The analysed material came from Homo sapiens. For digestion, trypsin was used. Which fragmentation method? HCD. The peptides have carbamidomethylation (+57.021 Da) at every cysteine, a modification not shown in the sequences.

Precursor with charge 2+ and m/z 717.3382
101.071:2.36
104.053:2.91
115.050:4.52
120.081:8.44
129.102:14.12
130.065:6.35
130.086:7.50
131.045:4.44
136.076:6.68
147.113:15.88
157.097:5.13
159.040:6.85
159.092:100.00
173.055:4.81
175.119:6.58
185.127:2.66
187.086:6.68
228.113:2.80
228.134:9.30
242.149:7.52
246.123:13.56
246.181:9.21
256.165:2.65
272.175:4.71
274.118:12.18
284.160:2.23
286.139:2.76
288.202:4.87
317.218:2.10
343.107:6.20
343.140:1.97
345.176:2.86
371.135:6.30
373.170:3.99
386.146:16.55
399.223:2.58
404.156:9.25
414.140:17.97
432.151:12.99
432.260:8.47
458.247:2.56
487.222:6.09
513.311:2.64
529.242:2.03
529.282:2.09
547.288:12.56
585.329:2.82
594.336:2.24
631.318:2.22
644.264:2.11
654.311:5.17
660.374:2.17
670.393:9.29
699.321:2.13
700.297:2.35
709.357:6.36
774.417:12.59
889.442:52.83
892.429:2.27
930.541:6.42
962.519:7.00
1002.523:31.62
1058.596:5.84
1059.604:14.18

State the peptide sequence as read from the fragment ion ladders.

The precursor has m/z 717.3382 and charge 2+, which gives a neutral mass of 1432.662 Da.

Starting from water plus a proton (19.018), the y series reads from the C-terminus:
y1 147.113: +128.095 = K
y2 246.181: +99.068 = V
y3 432.260: +186.079 = W
y4 547.288: +115.028 = D
y5 660.374: +113.086 = L/I
y6 774.417: +114.043 = N
y7 889.442: +115.025 = D
y8 1002.523: +113.081 = L/I
Last y ion to MH+: 431.15 = a gap, not read here

b series (read from the N-terminus; start 1.007, a proton):
b1 159.040: +158.033 = D with the terminal +43.01
b3 432.151: +273.111 = a gap, perhaps C(+57.02) + L/I, or S + W

These singly charged ions give only part of the sequence: (carb)-D(273.111 Da)LDNLDWVK. Any L could be I.

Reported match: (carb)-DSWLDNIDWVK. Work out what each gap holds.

SW accounts for the 273.111 gap (calc. 273.111).
Total: 1432.662 Da calculated, 1432.662 Da from the precursor.

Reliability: very strong, 99%
Assigned peaks: 147.11 y1, 246.18 y2, 432.26 y3, 547.29 y4, 660.37 y5, 774.42 y6, 889.44 y7, 1002.52 y8, 159.04 b1, 432.15 b3, 129.10 y1-H2O, 130.09 y1-NH3, 529.28 y4-H2O, 414.14 b3-H2O, 131.05 a1, 404.16 a3, 228.13 int. NI, 246.12 int. SW-CO, 274.12 int. SW, 529.24 int. WLDN, 159.09 W immonium